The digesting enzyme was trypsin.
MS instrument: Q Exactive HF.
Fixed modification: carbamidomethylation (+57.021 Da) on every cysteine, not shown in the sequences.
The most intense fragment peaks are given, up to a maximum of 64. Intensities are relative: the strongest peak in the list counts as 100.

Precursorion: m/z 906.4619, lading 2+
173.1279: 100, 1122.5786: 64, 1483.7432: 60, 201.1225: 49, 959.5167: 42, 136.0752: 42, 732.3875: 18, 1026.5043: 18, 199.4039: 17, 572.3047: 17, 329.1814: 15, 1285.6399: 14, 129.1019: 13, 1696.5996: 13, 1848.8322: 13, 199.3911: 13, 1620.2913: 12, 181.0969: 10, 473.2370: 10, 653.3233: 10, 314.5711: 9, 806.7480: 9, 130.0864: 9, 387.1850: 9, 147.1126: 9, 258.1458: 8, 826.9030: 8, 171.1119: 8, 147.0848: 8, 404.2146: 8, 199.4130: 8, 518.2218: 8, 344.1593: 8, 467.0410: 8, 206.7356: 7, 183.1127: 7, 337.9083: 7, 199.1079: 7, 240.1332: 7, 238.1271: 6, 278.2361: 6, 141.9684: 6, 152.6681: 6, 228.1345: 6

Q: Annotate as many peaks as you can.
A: 147.1126 (y1), 404.2146 (y3), 732.3875 (y6), 959.5167 (y8), 1122.5786 (y9), 1285.6399 (y10), 1483.7432 (y12), 201.1225 (b2), 329.1814 (b3), 129.1019 (y1-H2O), 130.0864 (y1-NH3), 258.1458 (y2-H2O), 387.1850 (y3-NH3), 183.1127 (b2-H2O), 173.1279 (a2), 171.1119 (internal PT-CO), 181.0969 (internal PT-H2O), 199.1079 (internal PT), 228.1345 (internal NL), 136.0752 (Y immonium)

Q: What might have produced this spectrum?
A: SLQPTYYNLNTLQEK (99%)

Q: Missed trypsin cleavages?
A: No site was missed.

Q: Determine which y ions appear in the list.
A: y1, y3, y6, y8, y9, y10 and y12.

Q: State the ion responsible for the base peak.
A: You are looking at a2 at m/z 173.1279, which corresponds to the first 2 residues (SL), charge 1+, minus CO.